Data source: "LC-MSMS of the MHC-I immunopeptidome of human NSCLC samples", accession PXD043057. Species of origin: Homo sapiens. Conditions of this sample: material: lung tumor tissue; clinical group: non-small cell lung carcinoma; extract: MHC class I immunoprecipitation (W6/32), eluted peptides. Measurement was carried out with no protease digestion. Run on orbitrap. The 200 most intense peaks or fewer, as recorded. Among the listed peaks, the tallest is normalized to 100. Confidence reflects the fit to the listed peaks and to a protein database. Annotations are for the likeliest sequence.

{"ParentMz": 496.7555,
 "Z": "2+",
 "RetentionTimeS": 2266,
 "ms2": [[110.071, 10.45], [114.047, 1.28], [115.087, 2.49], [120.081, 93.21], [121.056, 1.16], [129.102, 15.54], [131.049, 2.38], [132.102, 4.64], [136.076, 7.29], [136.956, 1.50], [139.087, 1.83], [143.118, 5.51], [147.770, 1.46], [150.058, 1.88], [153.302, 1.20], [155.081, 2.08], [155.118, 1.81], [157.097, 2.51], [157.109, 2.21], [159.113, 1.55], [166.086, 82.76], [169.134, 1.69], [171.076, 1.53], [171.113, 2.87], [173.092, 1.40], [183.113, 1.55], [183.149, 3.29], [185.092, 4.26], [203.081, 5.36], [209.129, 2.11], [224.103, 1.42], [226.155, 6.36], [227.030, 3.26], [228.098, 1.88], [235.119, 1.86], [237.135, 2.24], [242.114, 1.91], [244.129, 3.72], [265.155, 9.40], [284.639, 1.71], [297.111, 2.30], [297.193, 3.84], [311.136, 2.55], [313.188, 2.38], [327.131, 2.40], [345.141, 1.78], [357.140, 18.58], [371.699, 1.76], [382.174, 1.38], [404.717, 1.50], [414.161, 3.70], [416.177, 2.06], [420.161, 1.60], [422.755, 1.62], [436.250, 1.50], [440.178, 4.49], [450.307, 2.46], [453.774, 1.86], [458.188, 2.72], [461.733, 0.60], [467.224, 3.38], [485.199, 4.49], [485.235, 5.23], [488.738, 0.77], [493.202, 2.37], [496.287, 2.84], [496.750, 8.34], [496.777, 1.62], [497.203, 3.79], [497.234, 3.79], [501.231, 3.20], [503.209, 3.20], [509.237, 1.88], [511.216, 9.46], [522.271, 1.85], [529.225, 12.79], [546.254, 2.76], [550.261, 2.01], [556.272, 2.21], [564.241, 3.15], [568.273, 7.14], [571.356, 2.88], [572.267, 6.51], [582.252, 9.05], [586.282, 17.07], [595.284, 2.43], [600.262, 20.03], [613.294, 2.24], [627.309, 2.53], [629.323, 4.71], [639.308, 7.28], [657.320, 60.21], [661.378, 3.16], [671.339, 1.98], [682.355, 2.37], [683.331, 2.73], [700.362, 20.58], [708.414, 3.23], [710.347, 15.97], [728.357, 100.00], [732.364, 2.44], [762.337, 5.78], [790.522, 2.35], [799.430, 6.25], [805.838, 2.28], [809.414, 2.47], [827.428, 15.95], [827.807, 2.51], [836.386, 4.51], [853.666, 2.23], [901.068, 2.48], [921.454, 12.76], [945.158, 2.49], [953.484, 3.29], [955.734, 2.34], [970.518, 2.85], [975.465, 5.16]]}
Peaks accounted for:
| m/z | ion |
|---|---|
| 120.08 | imm F |
| 143.12 | int. AV-CO |
| 155.08 | int. TA-H2O |
| 157.10 | int. PS-CO |
| 166.09 | y1 |
| 171.11 | int. AV |
| 173.09 | int. TA |
| 185.09 | int. PS |
| 209.13 | b2-NH3 |
| 224.10 | int. PSG-H2O |
| 226.16 | b2 |
| 242.11 | int. PSG |
| 244.13 | int. TAA |
| 265.16 | y2 |
| 284.64 | b6-H2O^2 |
| 313.19 | b3 |
| 345.14 | int. GDTA |
| 357.14 | int. PSGD |
| 458.19 | int. PSGDT |
| 467.22 | b5-H2O |
| 485.24 | b5 |
| 529.23 | int. PSGDTA |
| 568.27 | b6-H2O |
| 586.28 | b6 |
| 629.32 | a7 |
| 639.31 | b7-H2O |
| 657.32 | b7 |
| 700.36 | a8 |
| 710.35 | b8-H2O |
| 728.36 | b8 |
| 799.43 | a9 |
| 809.41 | b9-H2O |
| 827.43 | b9 |
Peptide call: KPSGDTAAVF [confident]
Modified residues: none | Elemental formula: C44H69N11O15 | Theoretical neutral mass: 991.4975 Da | Explained intensity: 65% | Backbone bonds with an ion: 7 of 9 | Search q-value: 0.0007 | Protein: X-ray repair cross-complementing protein 5 (XRCC5, P13010) | Location: 710-719 | Organism: Homo sapiens | Precursor neutral mass: 991.496 Da | Order not fixed by the main ion series: K1-P2, G4-D5